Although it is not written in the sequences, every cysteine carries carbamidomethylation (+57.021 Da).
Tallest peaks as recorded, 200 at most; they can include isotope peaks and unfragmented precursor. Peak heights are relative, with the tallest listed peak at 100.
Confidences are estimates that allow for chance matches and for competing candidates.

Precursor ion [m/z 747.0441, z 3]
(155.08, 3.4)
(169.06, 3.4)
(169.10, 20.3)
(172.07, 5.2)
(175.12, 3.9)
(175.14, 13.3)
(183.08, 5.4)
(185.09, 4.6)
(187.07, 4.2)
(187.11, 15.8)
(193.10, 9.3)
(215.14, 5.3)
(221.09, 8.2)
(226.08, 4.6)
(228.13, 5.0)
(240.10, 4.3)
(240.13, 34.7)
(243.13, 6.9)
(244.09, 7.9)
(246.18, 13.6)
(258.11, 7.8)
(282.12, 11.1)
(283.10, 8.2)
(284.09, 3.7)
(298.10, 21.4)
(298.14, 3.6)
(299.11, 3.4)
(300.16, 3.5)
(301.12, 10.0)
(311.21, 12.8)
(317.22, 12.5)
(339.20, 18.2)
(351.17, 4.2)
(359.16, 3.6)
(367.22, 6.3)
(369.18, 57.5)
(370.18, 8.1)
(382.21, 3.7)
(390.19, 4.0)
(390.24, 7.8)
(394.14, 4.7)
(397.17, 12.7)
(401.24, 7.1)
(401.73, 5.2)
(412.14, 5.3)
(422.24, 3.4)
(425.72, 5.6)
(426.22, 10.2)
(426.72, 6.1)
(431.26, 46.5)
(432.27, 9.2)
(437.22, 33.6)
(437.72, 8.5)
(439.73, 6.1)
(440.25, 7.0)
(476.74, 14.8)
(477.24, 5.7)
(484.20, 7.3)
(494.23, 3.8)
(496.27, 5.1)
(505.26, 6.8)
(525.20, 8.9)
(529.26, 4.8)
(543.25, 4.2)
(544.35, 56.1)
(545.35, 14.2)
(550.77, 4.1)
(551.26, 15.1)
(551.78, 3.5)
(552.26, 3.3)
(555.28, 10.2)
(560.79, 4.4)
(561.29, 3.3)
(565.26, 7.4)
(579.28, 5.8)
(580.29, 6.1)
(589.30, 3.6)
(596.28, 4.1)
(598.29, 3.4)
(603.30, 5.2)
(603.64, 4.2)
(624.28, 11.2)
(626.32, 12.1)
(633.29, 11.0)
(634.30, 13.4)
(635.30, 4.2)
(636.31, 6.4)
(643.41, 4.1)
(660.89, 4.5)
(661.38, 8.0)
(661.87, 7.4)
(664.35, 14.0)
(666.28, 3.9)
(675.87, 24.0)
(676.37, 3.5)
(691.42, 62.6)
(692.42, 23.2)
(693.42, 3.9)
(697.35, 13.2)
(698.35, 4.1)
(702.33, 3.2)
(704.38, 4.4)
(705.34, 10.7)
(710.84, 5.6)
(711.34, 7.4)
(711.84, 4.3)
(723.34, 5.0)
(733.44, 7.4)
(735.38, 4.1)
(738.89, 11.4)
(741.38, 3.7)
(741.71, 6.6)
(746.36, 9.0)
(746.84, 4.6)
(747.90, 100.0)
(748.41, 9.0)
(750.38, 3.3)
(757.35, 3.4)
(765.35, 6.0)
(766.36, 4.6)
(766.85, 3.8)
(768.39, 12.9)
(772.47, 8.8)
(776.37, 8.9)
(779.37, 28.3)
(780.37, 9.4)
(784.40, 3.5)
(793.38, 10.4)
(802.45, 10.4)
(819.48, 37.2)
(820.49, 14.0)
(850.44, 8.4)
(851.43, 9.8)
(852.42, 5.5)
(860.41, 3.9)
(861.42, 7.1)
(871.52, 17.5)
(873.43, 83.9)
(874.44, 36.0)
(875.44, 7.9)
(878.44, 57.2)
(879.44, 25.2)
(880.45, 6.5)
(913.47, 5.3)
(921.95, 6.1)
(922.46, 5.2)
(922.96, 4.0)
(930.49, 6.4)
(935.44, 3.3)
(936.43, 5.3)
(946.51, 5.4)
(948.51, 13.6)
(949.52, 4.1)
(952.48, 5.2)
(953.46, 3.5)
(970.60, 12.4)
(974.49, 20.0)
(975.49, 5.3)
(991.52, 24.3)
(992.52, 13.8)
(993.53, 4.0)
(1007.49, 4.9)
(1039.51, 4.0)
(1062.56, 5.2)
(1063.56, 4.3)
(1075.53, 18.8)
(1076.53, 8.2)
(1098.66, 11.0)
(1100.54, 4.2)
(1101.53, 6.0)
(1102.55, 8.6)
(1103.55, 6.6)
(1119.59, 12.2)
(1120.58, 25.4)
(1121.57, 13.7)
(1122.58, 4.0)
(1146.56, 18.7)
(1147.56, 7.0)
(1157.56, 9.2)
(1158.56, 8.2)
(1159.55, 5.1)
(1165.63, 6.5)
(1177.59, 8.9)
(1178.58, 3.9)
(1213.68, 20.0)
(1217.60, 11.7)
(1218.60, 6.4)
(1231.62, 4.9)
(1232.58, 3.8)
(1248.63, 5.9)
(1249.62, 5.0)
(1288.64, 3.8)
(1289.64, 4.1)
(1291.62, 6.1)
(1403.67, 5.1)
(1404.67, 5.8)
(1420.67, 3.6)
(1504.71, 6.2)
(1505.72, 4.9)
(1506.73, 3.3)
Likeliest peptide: [Gln->pyro-Glu]-QADVPAAVTDAAATTPAAEDAATK 90%
Chemical formula: C94H151N25O38; Mass error: +20.2 ppm; Bonds covered: 18 of 23; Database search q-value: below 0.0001; Protein's organism: Mus musculus; Measured neutral mass: 2238.110 Da
Peak identities: 155.08 (a2); 183.08 (b2); 187.11 (y4-NH3^2+); 240.13 (int(PAA)); 258.11 (int(DAA)); 298.10 (b3); 299.11 (b3 isotope); 300.16 (int(TTP)); 339.20 (int(VPAA)); 359.16 (int(TDAA)); 369.18 (a4); 370.18 (a4 isotope); 390.24 (y4); 397.17 (b4); 437.22 (y9^2+); 437.72 (y9^2+ isotope); 440.25 (int(PAAVT)); 484.20 (int(PAAED)); 494.23 (b5); 505.26 (y5); 529.26 (y11-H2O^2+); 555.28 (int(PAAVTD)); 565.26 (b6); 634.30 (y6); 636.31 (y14-NH3^2+); 702.33 (y15^2+); 705.34 (y7); 735.38 (b8); 776.37 (y8); 793.38 (y17-H2O^2+); 873.43 (y9); 874.44 (y9 isotope); 875.44 (y9 2nd isotope); 921.95 (y20^2+); 922.46 (y20^2+ isotope); 922.96 (y20^2+ 2nd isotope); 974.49 (y10); 975.49 (y10 isotope); 1075.53 (y11); 1076.53 (y11 isotope); 1146.56 (y12); 1147.56 (y12 isotope); 1217.60 (y13); 1218.60 (y13 isotope); 1288.64 (y14); 1289.64 (y14 isotope); 1403.67 (y15); 1404.67 (y15 isotope); 1504.71 (y16); 1505.72 (y16 isotope); 1506.73 (y16 2nd isotope)

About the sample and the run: The sample originates from Mus musculus. Sample details: material: brain tryptic digest; dose: 100 ng peptide injected. Protease: trypsin. Fragment spectra were generated by HCD and measured on Q Exactive.